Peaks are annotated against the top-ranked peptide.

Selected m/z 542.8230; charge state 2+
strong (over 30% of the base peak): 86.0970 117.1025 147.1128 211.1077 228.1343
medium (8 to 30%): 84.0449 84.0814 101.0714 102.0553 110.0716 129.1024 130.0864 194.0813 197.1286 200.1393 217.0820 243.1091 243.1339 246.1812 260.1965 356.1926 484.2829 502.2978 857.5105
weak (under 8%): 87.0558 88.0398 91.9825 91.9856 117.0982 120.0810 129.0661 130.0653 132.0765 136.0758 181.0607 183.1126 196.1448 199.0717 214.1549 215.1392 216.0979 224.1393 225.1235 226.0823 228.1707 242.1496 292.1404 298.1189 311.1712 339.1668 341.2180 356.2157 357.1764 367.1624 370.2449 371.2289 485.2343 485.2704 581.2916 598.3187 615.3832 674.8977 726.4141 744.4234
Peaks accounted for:
y1: 147.1128
y2: 260.1965
y4: 502.2978
y5: 615.3832
y6: 744.4234
y7: 857.5105
b2: 228.1343
b3: 341.2180
y1-H2O: 129.1024
y1-NH3: 130.0864
y3-H2O: 370.2449
y3-NH3: 371.2289
y4-NH3: 485.2704
y6-H2O: 726.4141
y8-H2O^2: 484.2829
b2-NH3: 211.1077
a2: 200.1393
internal-QL-CO: 214.1549
internal-LE-CO: 215.1392
internal-LE-H2O: 225.1235
internal-QL: 242.1496
internal-NQ: 243.1091
internal-LE: 243.1339
internal-ELN-H2O: 339.1668
internal-LNQ: 356.1926
internal-LEL: 356.2157
internal-ELN: 357.1764
internal-ELNQ: 485.2343
Imm-E-H2O: 84.0449
Imm-K-NH3: 84.0814
Imm-L/I: 86.0970
Imm-N: 87.0558
Imm-Q: 101.0714
Imm-E: 102.0553
Top candidate: VQLELNQIK, probability 0.99
Modifications: none; Molecular formula: C48H85N13O15; Precursor mass error: +2.4 ppm; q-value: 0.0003

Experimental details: The digest was prepared with trypsin. Spectra from Q Exactive, fragmentation method HCD.